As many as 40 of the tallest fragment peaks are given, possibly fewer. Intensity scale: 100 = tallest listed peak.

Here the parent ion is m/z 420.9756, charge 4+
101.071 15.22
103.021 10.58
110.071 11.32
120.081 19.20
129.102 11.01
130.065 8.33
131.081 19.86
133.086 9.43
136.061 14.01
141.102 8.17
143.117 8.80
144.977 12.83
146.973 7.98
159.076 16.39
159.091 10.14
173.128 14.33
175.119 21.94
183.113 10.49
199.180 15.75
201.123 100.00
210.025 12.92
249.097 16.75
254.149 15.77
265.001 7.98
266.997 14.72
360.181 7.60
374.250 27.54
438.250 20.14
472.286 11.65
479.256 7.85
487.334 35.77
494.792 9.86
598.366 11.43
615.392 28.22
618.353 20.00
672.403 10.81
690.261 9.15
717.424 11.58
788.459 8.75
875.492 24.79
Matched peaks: [(175.12, "y1"), (374.25, "y3"), (487.33, "y4"), (615.39, "y5"), (598.37, "y5-NH3"), (201.12, "a2"), (101.07, "imm(Q)"), (110.07, "imm(H)"), (159.09, "imm(W)")]
Peptide call: DLQHWDSALQLAKR (strong, 90%)
Modifications: none | Molecular formula: C74H117N23O22 | Calculated monoisotopic mass: 1679.8744 Da | Error: -0.6 ppm | Explained intensity: 40% | Bond coverage: 4 of 13 | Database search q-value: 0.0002 | Protein match: WD repeat-containing protein 19 (Wdr19, Q3UGF1) | Order not fixed by the main ion series: D1-L9, A12-K13

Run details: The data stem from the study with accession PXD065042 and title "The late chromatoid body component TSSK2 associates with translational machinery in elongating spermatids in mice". The sample derives from Mus musculus. Conditions of this sample: strain: C57BL/6; material: testis lysate; treatment: anti-TSSK2 immunoprecipitation; extract: co-immunoprecipitation on Protein G beads. The proteins were cleaved with trypsin. The measurements used Q Exactive HF as the mass spectrometer and HCD for fragmentation.